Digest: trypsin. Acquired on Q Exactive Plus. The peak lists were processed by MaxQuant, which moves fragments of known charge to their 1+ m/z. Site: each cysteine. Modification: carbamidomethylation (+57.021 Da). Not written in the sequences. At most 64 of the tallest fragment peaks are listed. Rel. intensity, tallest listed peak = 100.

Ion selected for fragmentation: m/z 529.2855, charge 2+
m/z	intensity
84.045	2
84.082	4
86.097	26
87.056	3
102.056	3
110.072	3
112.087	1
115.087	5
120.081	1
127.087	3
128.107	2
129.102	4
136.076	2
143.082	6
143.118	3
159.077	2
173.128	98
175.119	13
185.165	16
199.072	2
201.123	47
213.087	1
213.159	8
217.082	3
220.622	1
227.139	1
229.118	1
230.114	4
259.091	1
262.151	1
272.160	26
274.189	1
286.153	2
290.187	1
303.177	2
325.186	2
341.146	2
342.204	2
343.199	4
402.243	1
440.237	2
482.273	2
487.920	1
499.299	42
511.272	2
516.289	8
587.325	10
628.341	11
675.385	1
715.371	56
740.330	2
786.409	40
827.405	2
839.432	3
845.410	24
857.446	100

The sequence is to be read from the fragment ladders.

A precursor at m/z 529.2855 with charge 2+ means a neutral mass of 1056.556 Da.

Starting from water plus a proton (19.018), the y series reads from the C-terminus:
y1 175.119: +156.101 = R
y2 303.177: +128.058 = Q
y3 402.243: +99.066 = V
y4 499.299: +97.056 = P
y5 628.341: +129.042 = E
y6 715.371: +87.030 = S
y7 786.409: +71.038 = A
y8 857.446: +71.037 = A
Last y ion to MH+: 200.12 = a gap that fits L/I + S, or T + V (order open)

b ions read from the N-terminal end; the starting point is a proton (1.007):
b2 201.123: +200.116 = a gap that fits L/I + S, or T + V (order open)
b3 272.160: +71.037 = A
b4 343.199: +71.039 = A

That gives [200.116 Da]AASEPVQR; these steps do not settle the rest.

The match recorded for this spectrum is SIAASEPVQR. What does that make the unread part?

- SI: calculated 200.116, observed 200.116
The peptide's calculated mass is 1056.556 Da.

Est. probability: 99%
Peaks accounted for: {"857.446": "y8", "173.128": "a2", "715.371": "y6", "201.123": "b2", "499.299": "y4", "786.409": "y7", "86.097": "immonium L/I", "272.160": "b3", "175.119": "y1", "628.341": "y5", "143.082": "AA internal", "115.087": "AA-CO internal", "343.199": "b4", "230.114": "AAS internal", "839.432": "y8-H2O", "217.082": "SE internal", "102.056": "immonium E", "482.273": "y4-NH3", "325.186": "b4-H2O", "303.177": "y2", "199.072": "SE-H2O internal", "159.077": "AS internal", "286.153": "y2-NH3", "84.045": "immonium E-H2O", "112.087": "immonium R-NH3", "402.243": "y3"}